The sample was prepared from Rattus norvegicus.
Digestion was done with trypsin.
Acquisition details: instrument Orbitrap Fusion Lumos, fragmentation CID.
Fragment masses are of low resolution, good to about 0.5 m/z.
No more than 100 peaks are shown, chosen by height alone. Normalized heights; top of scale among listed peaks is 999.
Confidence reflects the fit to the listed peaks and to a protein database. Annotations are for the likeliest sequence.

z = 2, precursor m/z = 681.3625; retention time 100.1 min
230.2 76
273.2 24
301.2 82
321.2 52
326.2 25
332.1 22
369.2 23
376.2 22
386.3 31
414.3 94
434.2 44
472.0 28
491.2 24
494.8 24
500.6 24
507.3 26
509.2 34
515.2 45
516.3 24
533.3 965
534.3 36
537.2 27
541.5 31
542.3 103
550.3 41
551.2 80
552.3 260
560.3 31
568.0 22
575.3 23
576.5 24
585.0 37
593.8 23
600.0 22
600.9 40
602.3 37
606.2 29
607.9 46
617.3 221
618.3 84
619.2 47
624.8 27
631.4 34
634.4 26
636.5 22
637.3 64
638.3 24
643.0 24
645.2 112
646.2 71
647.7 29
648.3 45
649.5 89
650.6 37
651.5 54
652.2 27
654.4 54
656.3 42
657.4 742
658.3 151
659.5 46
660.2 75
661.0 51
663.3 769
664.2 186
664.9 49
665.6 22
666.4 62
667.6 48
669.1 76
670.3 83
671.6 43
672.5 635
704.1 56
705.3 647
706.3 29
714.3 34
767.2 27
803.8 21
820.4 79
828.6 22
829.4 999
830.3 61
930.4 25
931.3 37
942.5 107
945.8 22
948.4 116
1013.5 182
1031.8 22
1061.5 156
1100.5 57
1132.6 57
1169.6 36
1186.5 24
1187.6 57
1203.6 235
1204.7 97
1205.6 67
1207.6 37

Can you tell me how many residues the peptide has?
11 residues in total.

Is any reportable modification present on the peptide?
Yes, modified as follows: a TMT 6/10/11-plex tag on the N-terminus.

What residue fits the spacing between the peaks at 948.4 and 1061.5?
Spacing 113.1 -> leucine or isoleucine (L/I), residue mass 113.1.

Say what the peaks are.
273.2: a1, 301.2: b1, 386.3: a2, 414.3: b2, 515.2: y5-H2O, 533.3: y5, 534.3: y5 13C, 542.3: b3, 648.3: y6, 657.4: b4, 658.3: b4 13C, 672.5: precursor-H2O 2+, 705.3: y7, 706.3: y7 13C, 714.3: b5, 820.4: y8, 829.4: b6, 830.3: b6 13C, 930.4: y9-H2O, 942.5: b7, 948.4: y9, 1013.5: b8, 1061.5: y10, 1100.5: b9, 1169.6: b10-H2O, 1187.6: b10

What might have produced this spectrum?
[+229.1629]-ALQDGDLASSR, confident, 99%

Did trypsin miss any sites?
It has none.

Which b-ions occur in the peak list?
b1, b2, b3, b4, b5, b6, b7, b8, b9 and b10.

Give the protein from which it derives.
Exocyst complex component 1 (Exoc1, A0A8I5ZLJ5), residues 296 to 306 (shared; other genes: 1).

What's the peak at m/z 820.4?
Assignment for m/z 820.4: y8, i.e. the last 8 residues (DGDLASSR), charge 1+.